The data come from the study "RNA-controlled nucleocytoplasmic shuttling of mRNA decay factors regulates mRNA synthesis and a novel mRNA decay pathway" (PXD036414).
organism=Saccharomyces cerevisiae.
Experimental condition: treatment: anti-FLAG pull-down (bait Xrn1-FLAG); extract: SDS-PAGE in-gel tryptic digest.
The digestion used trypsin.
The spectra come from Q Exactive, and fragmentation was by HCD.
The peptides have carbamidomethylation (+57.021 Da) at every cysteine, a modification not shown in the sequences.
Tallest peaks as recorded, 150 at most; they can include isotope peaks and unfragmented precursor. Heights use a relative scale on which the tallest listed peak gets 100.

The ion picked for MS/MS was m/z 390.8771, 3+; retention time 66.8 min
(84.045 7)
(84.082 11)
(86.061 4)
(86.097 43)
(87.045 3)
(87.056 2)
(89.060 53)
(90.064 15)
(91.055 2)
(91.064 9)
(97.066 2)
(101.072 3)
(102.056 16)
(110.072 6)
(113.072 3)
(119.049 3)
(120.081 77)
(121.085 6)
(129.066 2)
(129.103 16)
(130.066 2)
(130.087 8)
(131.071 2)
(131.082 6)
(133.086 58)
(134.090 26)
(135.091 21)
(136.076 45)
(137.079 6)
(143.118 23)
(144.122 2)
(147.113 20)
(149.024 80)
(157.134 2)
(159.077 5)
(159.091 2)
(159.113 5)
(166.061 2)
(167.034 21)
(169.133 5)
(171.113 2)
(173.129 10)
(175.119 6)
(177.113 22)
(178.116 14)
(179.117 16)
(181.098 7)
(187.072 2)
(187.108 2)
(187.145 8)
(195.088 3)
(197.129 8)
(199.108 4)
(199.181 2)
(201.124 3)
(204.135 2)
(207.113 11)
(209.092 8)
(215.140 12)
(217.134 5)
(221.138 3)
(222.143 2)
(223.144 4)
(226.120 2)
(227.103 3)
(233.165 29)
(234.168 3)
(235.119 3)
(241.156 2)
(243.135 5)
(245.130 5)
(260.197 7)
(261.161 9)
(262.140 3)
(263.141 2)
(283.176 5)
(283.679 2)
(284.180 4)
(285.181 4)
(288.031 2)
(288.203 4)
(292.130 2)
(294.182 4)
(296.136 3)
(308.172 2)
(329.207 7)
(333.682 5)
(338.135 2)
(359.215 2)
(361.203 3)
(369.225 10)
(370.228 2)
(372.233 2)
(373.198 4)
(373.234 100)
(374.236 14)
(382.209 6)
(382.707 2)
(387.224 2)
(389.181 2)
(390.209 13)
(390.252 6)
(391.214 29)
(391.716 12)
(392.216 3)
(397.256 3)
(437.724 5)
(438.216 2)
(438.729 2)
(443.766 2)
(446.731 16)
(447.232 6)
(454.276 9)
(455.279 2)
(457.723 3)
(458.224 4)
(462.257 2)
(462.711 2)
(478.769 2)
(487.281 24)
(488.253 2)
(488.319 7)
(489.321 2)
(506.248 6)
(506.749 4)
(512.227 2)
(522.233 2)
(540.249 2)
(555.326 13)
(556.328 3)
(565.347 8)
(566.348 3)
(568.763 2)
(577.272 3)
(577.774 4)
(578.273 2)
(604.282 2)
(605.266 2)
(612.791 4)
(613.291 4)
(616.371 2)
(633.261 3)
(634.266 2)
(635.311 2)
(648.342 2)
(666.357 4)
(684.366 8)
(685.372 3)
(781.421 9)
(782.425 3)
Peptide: FLEPETGHIK (confidence 99%)
Calculated monoisotopic mass: 1169.6081 Da | Error: +1.2 ppm | Bond coverage: 8 of 9 | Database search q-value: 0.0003 | From protein: ATP-dependent bile acid permease (YBT1, P32386) | Precursor neutral mass: 1169.609 Da
Marked peaks:
147.113,y1+
260.197,y2+
397.256,y3+
454.276,y4+
555.326,y5+
684.366,y6+
781.421,y7+
261.161,b2+
129.103,y1-H2O+
130.087,y1-NH3+
666.357,y6-H2O+
333.682,y6-H2O++
382.209,y7-H2O++
446.731,y8-H2O++
233.165,a2+
296.136,internal TGH
308.172,internal GHI
522.233,internal PETGH
635.311,internal PETGHI
84.045,Imm-E-H2O
84.082,Imm-K-NH3
86.097,Imm-L/I
102.056,Imm-E
110.072,Imm-H
120.081,Imm-F
121.085,Imm-F 13C
234.168,a2+ 13C
382.707,y7-H2O++ 13C
447.232,y8-H2O++ 13C
455.279,y4+ 13C
556.328,y5+ 13C
685.372,y6+ 13C
782.425,y7+ 13C